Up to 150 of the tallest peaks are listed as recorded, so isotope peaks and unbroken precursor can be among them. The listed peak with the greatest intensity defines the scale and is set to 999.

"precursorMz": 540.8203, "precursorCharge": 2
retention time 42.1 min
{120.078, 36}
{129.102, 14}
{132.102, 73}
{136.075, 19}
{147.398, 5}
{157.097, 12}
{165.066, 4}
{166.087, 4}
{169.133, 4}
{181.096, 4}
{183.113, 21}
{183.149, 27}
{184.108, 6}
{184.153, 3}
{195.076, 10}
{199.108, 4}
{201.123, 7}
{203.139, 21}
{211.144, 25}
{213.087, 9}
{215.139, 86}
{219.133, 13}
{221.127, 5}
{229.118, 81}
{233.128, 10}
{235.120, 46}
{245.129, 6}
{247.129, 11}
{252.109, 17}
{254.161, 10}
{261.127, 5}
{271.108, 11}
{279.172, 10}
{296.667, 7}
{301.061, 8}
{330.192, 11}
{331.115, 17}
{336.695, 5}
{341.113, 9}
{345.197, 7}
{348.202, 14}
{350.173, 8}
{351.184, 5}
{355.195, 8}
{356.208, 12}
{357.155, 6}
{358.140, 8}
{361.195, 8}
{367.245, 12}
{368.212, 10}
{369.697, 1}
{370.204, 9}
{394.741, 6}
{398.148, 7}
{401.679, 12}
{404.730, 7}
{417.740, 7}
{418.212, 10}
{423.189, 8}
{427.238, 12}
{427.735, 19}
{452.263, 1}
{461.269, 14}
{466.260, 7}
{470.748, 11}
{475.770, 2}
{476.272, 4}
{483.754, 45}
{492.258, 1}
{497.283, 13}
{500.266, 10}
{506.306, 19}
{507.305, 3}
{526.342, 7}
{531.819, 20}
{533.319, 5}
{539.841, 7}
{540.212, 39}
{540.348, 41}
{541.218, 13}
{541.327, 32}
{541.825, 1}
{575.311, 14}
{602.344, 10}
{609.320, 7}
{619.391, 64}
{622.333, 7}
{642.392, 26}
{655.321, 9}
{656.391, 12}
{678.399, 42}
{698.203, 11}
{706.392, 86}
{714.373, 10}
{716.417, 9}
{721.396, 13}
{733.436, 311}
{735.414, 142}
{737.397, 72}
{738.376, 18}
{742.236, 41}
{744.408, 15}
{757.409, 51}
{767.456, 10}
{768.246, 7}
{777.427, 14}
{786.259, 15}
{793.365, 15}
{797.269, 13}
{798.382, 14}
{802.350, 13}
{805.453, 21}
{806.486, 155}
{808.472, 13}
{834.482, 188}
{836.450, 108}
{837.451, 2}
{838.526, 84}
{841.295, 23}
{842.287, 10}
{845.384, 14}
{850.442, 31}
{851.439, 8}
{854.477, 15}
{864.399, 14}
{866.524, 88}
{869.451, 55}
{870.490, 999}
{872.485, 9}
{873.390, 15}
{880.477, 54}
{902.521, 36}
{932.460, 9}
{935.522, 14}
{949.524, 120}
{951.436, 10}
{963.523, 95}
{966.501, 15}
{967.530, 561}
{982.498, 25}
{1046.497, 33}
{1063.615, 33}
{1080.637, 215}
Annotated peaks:
* 870.490 = y7
* 967.530 = y8
* 733.436 = y6
* 949.524 = b8
* 132.102 = y1
* 619.391 = y5
* 235.120 = internal PH
* 120.078 = F immonium
* 183.149 = a2
* 211.144 = b2
* 531.819 = p-H2O²⁺
* 506.306 = y4
* 252.109 = internal HN
* 348.202 = b3
* 427.238 = y7-NH3²⁺
* 330.192 = b3-H2O
* 279.172 = y2
* 716.417 = y6-NH3
* 466.260 = b8-H2O²⁺
* 184.153 = a2 isotope
* 507.305 = y4 isotope
* 475.770 = y8-NH3²⁺
Peptide call: LPHNIRAFL
How sure: secure, 99%
Calculated monoisotopic mass: 1079.6240 Da | Precursor mass error: +1.9 ppm | Matched intensity: 45% | Bond coverage: 7 of 8 | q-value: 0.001 | Protein: Protein RRP5 homolog (PDCD11, Q14690) | Location: 656-664 | Protein's organism: Homo sapiens | Precursor neutral mass: 1079.626 Da

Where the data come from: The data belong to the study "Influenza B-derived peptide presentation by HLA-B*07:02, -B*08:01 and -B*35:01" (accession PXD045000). Sample species: Homo sapiens. Sample conditions: strain: C1R.B*07:02; material: B-lymphoblastoid cells; genotype: transfected with HLA-B*07:02; treatment: uninfected; extract: HLA class I peptides immunopurified with W6/32 antibody; fraction: pool 5. The experiment did not involve protease digestion of the sample. For these measurements the instrument was Q Exactive.